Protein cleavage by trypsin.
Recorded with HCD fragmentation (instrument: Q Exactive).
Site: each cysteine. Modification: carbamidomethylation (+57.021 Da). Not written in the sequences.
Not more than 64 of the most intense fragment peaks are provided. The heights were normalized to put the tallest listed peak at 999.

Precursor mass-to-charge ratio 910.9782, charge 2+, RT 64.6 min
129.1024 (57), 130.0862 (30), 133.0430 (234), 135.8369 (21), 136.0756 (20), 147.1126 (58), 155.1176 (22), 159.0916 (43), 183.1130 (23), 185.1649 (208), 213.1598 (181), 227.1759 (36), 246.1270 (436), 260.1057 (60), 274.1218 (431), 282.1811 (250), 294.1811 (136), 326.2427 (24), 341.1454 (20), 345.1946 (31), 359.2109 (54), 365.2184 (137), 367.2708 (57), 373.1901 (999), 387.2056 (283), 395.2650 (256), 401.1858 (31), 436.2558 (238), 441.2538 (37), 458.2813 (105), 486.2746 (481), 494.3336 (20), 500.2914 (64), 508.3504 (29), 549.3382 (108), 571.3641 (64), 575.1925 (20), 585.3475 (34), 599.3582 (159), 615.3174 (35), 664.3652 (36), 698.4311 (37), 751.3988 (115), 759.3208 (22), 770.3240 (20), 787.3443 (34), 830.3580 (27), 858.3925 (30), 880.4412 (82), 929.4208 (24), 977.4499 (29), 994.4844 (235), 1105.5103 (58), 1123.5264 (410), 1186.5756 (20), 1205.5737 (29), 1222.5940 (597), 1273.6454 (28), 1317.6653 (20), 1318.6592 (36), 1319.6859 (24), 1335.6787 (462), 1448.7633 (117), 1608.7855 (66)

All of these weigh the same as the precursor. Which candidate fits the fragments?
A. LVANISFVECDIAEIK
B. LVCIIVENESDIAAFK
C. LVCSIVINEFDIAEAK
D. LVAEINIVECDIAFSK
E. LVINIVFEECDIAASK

B, peptide LVCIIVENESDIAAFK. Series b and y, matched ions: 4 for A, 19 for B, 5 for C, 3 for D and 4 for E.

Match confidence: secure, 99%
Annotated peaks:
ion	m/z
y1-H2O	129.10
y1-NH3	130.09
C(cam) immonium	133.04
y1	147.11
a2	185.16
b2	213.16
internal II	227.18
internal CI-CO	246.13
internal VC	260.11
internal CI	274.12
y2	294.18
internal IIV	326.24
a3	345.19
y3	365.22
b3	373.19
internal CII	387.21
y4	436.26
a4	458.28
b4	486.27
y5	549.34
a5	571.36
b5	599.36
y6	664.37
b6	698.43
y7	751.40
y8	880.44
y9-NH3	977.45
y9	994.48
y10-H2O	1105.51
y10	1123.53
y11-NH3	1205.57
y11	1222.59
y12-H2O	1317.67
y12-NH3	1318.66
y12	1335.68
y13	1448.76
y14	1608.79